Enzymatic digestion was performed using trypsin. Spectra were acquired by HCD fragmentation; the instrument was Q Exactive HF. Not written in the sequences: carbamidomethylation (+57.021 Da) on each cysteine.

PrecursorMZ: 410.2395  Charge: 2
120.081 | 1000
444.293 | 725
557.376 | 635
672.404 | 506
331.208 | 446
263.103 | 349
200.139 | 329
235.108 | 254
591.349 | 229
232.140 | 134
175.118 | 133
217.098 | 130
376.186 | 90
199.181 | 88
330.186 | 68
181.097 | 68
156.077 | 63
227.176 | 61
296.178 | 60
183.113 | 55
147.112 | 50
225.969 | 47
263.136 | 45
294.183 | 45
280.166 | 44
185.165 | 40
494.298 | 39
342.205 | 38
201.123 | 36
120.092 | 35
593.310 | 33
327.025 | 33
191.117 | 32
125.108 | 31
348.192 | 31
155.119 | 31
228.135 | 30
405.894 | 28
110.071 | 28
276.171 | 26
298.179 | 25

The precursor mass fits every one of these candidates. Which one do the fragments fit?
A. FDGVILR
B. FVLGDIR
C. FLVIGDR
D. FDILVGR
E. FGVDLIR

D
b and y ions with a match: 4 for A, 2 for B, 3 for C, 8 for D and 2 for E.

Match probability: 0.99
Interpreted peaks:
* 175.12 = y1
* 232.14 = y2
* 331.21 = y3
* 444.29 = y4
* 557.38 = y5
* 672.40 = y6
* 263.10 = b2
* 376.19 = b3
* 235.11 = a2
* 348.19 = a3
* 199.18 = int(IL-CO)
* 227.18 = int(IL)
* 120.08 = Imm-F